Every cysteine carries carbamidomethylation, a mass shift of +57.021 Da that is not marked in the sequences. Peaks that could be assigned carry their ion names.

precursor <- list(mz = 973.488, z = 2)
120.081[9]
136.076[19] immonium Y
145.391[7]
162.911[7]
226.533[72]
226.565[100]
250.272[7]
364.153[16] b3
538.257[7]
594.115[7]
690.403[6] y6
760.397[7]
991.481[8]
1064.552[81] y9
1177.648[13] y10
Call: EAYLEYIPNYPIAAYR - probable, 90%
Modified residues: none
Elemental formula: C93H132N20O26
Monoisotopic mass: 1944.9622 Da
Share of listed intensity explained: 37%
Measured neutral mass: 1944.961 Da
Residues the ladder does not order: E1-Y3, L4-Y6, P8-Y10, P11-R16

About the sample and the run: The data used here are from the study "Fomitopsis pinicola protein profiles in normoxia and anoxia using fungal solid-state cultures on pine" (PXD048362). Source organism: Fomitopsis pinicola. Enzyme: trypsin. Acquisition instrument: Orbitrap Exploris 480.